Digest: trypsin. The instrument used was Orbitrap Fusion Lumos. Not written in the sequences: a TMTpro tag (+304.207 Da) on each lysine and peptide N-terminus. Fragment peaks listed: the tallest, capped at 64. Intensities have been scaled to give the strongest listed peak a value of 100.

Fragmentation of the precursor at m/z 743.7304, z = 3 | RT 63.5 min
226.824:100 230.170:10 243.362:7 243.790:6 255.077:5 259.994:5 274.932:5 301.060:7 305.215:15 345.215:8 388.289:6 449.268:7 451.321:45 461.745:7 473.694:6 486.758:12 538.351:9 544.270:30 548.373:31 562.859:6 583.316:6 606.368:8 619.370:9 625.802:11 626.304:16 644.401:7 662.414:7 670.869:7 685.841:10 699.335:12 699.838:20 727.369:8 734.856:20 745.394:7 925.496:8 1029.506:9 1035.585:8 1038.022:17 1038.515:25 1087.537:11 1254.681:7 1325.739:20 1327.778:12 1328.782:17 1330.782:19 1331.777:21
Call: RLEN[-17.0265]GDDYFAVNPK, probability 70%
Precursor neutral mass: 2228.169 Da
Assigned peaks: {"451.321": "y1", "548.373": "y2", "662.414": "y3", "486.758": "b6^2", "1087.537": "b7", "544.270": "b7^2", "625.802": "b8^2", "699.335": "b9^2", "734.856": "b10^2", "644.401": "y3-18", "305.215": "cleaved tag", "626.304": "b8^2+i", "699.838": "b9^2+i"}